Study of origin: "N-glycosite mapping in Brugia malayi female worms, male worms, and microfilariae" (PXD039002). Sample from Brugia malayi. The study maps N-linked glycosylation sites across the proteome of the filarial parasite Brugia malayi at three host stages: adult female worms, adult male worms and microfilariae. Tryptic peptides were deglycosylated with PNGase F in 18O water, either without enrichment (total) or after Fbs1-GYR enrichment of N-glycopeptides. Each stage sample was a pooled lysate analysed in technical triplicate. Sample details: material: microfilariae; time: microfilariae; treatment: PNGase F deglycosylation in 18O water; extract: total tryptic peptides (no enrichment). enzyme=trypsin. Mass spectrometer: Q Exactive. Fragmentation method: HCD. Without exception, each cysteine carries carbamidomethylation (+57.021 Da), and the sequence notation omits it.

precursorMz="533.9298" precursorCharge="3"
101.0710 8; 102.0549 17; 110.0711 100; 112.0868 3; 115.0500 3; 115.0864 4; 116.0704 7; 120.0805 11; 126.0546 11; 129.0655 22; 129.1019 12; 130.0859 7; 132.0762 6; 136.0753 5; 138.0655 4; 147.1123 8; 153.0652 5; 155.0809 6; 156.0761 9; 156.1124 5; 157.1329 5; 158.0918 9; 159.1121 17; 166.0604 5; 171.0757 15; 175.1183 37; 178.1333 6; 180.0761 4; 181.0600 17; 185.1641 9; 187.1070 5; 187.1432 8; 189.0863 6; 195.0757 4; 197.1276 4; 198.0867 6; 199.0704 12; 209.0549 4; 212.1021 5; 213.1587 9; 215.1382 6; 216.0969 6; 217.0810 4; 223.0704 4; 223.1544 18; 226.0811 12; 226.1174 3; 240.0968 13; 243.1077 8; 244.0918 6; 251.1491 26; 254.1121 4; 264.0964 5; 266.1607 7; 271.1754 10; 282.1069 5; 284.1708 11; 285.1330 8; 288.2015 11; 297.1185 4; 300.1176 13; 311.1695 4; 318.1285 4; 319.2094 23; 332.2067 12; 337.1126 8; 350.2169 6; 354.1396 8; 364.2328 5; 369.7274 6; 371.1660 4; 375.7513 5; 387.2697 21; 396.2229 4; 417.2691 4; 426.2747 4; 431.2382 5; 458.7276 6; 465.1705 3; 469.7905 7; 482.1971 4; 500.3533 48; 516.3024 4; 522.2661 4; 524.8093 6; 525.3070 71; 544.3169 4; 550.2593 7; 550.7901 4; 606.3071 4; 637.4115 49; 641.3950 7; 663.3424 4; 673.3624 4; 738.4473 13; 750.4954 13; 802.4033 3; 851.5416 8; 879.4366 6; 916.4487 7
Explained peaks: y1 +K (147.1123), y2 +H (284.1708), y3 +F (431.2382), y4 +L (544.3169), y5 +E (673.3624), y6 +E (802.4033), y7 +N (916.4487), y7++ (458.7276), y9++ +AL (550.7901), y1-H2O (129.1019), y1-NH3 (130.0859), y2-H2O (266.1607), y10-NH3++ (606.3071), b2-H2O (240.0968), b3-H2O (354.1396), b4-H2O (482.1971), a1 (102.0549), internal QNQ (371.1660), immonium Q (101.0710), immonium H (110.0711), immonium F (120.0805)
Potential peptides:
* EQNQALNEELFHK - 99%
Calculated mass: 1598.7689 Da
Error: -0.8 ppm
Share of listed intensity explained: 24%
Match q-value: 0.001
Protein: BMA-UNC-112 (bma-unc-112, A0A0K0J7L2)
Protein positions: 699-711
Measured neutral mass: 1598.768 Da
Residues whose order the peaks leave open: E1-Q4, A5-L6